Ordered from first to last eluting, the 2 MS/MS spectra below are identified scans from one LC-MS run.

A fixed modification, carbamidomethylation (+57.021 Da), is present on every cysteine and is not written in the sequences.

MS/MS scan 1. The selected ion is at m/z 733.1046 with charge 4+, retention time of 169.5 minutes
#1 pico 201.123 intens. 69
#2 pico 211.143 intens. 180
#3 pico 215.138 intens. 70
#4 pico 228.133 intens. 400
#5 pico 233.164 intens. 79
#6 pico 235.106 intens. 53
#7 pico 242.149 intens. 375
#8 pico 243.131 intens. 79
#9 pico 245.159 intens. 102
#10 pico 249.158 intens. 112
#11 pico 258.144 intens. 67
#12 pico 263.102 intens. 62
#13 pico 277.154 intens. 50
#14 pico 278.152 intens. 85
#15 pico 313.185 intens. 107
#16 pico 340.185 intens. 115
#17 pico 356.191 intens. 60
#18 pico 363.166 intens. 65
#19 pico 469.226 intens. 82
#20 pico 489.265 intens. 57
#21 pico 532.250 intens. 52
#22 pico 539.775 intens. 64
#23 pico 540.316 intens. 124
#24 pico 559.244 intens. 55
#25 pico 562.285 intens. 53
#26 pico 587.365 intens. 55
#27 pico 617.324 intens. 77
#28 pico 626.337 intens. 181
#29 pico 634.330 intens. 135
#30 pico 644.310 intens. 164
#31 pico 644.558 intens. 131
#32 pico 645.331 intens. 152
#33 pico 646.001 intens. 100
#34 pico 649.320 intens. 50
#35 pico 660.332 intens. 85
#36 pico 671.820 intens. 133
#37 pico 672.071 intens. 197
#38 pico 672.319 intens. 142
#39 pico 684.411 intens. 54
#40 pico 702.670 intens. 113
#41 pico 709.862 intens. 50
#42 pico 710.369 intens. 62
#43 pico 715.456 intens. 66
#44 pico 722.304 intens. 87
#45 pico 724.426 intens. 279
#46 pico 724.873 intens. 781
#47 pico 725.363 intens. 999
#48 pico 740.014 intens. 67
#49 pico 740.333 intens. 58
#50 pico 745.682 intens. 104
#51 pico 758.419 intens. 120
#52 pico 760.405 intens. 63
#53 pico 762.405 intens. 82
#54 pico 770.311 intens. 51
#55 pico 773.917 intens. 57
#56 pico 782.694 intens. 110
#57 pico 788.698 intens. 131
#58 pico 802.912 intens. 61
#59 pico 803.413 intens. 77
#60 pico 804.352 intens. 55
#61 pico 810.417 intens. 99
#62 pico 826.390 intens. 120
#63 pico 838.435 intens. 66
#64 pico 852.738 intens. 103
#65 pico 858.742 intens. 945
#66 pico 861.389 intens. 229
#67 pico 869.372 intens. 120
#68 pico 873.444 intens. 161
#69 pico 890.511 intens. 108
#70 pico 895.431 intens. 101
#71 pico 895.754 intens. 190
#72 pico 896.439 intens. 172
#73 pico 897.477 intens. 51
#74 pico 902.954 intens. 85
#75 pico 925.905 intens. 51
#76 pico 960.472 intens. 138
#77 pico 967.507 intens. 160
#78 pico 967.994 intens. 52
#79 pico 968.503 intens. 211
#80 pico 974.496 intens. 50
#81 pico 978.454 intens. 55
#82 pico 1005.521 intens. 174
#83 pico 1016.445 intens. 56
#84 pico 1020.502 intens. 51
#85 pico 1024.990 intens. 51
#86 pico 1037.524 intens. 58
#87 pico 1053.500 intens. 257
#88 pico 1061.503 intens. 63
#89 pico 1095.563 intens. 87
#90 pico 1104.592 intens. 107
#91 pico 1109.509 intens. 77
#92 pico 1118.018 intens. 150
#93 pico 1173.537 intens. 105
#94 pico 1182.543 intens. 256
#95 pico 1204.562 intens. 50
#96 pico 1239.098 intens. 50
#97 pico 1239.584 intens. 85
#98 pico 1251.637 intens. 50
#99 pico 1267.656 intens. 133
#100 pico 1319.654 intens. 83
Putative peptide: [Carbamyl]-ALQPLEEGEDEEKVSHQAGDHWLIR (almost certain, 99%)
Theoretical neutral mass: 2928.4002 Da
Precursor mass error: -3.7 ppm
Bond coverage: 17 of 24
Taxon: Homo sapiens
Order taken from the database: A1-L2, S15-H16, A18-D20, W22-R25
Assigned peaks:
228.13 → b2
242.15 → y5 3+
340.19 → internal PLE
356.19 → b3
469.23 → internal PLEE
539.78 → y9-NH3 2+
587.37 → y4
644.31 → y22 4+
644.56 → y22 4+ iso1
660.33 → y11 2+
702.67 → y18 3+
709.86 → y12 2+
710.37 → y12 2+ iso1
724.43 → y5
745.68 → y19 3+
773.92 → y13 2+
788.70 → y20 3+
826.39 → y21 3+
838.44 → y14 2+
858.74 → y22 3+
902.95 → y15 2+
960.47 → y16 2+
967.51 → y8
1024.99 → y17 2+
1053.50 → y18 2+
1095.56 → y9
1109.51 → y19-NH3 2+
1118.02 → y19 2+
1173.54 → y20-H2O 2+
1182.54 → y20 2+
1239.10 → y21 2+
1319.65 → y11
Apparently also in the isolation window: QAYVDKLEELMK, charge 2, m/z 733.88; its peaks: y2 278.15, b3 363.17, y5 649.32, y6 762.41, y8 1005.52, y9 1104.59, y10 1267.66

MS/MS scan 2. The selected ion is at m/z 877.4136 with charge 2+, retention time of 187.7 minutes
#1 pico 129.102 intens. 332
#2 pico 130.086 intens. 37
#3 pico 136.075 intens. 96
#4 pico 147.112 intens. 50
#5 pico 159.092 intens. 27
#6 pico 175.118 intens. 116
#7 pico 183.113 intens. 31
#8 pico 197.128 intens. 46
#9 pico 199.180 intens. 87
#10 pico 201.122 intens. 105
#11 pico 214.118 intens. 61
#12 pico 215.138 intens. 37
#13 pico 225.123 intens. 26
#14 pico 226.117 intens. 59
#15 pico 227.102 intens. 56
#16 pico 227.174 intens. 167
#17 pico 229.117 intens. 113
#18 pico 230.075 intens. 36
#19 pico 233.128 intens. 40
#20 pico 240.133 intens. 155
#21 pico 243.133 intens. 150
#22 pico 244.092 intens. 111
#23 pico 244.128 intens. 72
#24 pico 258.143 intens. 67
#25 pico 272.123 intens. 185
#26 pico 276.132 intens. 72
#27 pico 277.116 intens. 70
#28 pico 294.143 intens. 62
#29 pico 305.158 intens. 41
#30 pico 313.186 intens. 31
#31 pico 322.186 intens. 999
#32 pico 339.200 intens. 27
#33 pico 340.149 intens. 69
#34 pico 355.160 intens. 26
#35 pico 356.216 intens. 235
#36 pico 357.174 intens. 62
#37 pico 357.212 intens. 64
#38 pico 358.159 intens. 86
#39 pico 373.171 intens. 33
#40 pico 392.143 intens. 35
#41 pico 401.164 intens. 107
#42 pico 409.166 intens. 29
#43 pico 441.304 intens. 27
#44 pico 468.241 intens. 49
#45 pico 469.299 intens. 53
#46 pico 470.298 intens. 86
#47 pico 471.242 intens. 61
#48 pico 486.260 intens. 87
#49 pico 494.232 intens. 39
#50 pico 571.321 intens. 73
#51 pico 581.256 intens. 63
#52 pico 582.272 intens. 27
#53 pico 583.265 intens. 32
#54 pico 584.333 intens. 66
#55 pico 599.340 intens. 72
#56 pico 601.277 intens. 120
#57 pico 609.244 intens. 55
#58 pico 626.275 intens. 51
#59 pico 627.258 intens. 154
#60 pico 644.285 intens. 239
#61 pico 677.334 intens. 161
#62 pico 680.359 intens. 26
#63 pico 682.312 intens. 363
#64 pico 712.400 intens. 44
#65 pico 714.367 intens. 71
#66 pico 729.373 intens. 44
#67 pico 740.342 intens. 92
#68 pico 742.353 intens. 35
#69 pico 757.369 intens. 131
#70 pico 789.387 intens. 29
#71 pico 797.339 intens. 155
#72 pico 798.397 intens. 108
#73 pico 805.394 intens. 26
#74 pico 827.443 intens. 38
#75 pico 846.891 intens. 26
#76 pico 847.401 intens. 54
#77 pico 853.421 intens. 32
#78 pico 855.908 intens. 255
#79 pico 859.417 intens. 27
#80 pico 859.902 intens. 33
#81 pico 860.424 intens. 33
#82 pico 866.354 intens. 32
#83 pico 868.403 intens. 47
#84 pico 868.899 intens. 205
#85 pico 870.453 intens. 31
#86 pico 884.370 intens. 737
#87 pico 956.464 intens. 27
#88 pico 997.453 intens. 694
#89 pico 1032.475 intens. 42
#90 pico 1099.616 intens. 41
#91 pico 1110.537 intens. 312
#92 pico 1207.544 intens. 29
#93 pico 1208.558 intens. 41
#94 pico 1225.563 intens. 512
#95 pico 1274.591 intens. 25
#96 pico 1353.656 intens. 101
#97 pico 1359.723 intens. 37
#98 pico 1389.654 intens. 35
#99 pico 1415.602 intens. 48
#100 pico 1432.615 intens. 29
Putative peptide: [Carbamyl]-DLEKDIISDTSGDFR (almost certain, 99%)
Theoretical neutral mass: 1752.8166 Da
Precursor mass error: -2.3 ppm
Bond coverage: 12 of 14
Order taken from the database: T10-S11, G12-D13
Assigned peaks:
175.12 → y1
183.11 → internal IS-H2O
199.18 → internal II-CO
201.12 → internal IS
215.14 → internal LE-CO
225.12 → internal LE-H2O
227.17 → internal II
229.12 → internal DI
240.13 → internal EK-H2O
243.13 → internal LE
244.13 → a2
258.14 → internal EK
272.12 → b2
305.16 → y2-NH3
322.19 → y2
357.21 → internal KDI
373.17 → a3
401.16 → b3
470.30 → internal KDII
494.23 → y4
626.28 → b5-H2O
627.26 → b5-NH3
644.29 → b5
677.33 → y12 2+
682.31 → y6
729.37 → a6
740.34 → b6-NH3
757.37 → b6
789.39 → y14-H2O 2+
797.34 → y7
798.40 → y14 2+
853.42 → b7-NH3
866.35 → y8-H2O
868.40 → precursor-H2O 2+
868.90 → precursor-NH3 2+
870.45 → b7
884.37 → y8
997.45 → y9
1110.54 → y10
1207.54 → y11-H2O
1225.56 → y11
1353.66 → y12
1415.60 → b13-NH3

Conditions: Organism(s): Homo sapiens. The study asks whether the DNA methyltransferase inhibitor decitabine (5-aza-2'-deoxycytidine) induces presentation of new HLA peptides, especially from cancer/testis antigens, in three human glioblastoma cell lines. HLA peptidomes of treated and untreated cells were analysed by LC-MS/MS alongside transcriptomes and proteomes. Conditions of this sample: material: glioblastoma cell line cells. Ion dissociation was performed by HCD.